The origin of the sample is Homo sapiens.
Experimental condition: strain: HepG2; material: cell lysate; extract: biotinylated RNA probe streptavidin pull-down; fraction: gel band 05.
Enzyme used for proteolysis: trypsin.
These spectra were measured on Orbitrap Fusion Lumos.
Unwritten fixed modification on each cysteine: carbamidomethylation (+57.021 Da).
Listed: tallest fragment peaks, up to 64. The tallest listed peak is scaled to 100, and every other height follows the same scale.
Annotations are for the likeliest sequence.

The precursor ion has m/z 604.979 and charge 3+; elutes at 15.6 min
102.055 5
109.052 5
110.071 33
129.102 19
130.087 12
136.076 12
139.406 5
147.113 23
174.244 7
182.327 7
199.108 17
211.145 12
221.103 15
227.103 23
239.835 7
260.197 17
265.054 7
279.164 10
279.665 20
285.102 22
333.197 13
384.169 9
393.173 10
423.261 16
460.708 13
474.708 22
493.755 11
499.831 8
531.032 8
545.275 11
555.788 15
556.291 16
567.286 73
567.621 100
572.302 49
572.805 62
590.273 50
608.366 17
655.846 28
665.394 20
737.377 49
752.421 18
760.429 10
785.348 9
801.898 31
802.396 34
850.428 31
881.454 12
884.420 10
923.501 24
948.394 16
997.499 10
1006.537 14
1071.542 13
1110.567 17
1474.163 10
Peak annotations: y1 +K (147.113), y5 (608.366), y6 +G (665.394), y6²⁺ (333.197), y7 +S (752.421), y8 +E (881.454), y10 +TQ (1110.567), y10²⁺ (555.788), y12²⁺ +TV (655.846), y13²⁺ +Y (737.377), y14²⁺ +E (801.898), y15²⁺ +P (850.428), y15³⁺ (567.286), b2 +LP (211.145), y1-H2O (129.102), y1-NH3 (130.087), Imm-E (102.055), Imm-H (110.071), Imm-Y (136.076), y10²⁺ M+1 (556.291), y15³⁺ M+1 (567.621), y14²⁺ M+1 (802.396)
Match: LPEYTVTQESGPAHRK
Match probability: 99%
Monoisotopic mass: 1811.9166 Da
Share of listed intensity explained: 52%
From protein: RISC-loading complex subunit TARBP2 (TARBP2, Q15633)
Neutral mass: 1811.915 Da
Order not shown by the fragments: T5-V6, T7-Q8, P12-R15